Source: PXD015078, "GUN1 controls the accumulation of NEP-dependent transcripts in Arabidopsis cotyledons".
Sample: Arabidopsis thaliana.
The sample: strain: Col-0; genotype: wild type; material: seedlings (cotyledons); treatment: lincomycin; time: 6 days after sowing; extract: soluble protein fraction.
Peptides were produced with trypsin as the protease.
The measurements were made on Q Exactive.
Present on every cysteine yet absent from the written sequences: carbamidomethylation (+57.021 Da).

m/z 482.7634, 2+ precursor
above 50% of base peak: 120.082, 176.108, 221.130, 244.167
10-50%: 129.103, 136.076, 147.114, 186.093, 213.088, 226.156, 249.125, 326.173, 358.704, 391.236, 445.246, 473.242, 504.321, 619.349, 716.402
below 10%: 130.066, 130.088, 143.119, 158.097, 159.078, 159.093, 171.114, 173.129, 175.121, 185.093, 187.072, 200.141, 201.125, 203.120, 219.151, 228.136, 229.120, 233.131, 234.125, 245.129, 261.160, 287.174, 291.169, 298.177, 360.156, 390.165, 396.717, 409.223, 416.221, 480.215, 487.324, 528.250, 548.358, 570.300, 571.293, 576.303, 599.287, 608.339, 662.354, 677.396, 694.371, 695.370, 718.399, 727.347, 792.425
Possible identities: {"FTPDIFPK": "firm, 99%"}
Molecular formula: C48H69N9O12; Precursor error: +5.9 ppm; Backbone bonds with an ion: 6 of 7; Organism: Arabidopsis thaliana; Precursor neutral mass: 963.512 Da; Order taken from the database: F1-T2
What each peak is:
imm F	120.082
y1-H2O	129.103
y1-NH3	130.088
y1	147.114
PD-CO internal	185.093
DI-CO internal	201.125
PD internal	213.088
a2	221.130
y2-H2O	226.156
DI internal	229.120
y2	244.167
FP internal	245.129
b2	249.125
IF internal	261.160
PDI internal	326.173
y6^2	358.704
y3	391.236
PDIF internal	473.242
y4	504.321
PDIFP internal	570.300
y5	619.349
y6	716.402